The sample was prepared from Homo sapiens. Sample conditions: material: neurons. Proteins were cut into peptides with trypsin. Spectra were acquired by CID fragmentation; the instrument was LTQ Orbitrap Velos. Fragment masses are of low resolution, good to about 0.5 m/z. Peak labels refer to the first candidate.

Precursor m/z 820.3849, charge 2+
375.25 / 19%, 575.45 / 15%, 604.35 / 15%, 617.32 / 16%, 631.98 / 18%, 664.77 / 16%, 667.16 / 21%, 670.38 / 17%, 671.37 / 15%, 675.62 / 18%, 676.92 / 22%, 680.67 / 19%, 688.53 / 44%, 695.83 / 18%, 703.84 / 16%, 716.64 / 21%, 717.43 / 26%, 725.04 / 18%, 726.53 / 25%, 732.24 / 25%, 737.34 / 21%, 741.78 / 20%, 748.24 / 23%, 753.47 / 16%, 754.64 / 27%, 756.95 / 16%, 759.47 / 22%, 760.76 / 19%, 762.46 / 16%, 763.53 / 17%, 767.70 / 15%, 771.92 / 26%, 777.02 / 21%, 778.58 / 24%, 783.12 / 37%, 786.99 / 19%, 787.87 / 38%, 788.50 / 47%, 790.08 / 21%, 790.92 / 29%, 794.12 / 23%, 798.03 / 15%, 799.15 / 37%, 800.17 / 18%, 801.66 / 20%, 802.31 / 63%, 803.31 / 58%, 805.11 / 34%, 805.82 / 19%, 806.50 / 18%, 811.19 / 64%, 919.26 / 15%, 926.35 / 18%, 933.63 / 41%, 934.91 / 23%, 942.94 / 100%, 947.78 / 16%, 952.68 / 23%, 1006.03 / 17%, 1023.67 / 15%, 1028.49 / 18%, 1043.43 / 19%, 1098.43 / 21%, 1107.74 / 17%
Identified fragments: 604.35 y7 | 617.32 b7 | 670.38 b8-H2O | 688.53 b8 | 778.58 y9 | 811.19 parent-H2O^2+ | 952.68 y10 | 1023.67 y11 | 1107.74 b12
Candidates, best first:
#1 SNVASSAAC(pam)SSASSLGLG: 50%
Precursor neutral mass: 1638.755 Da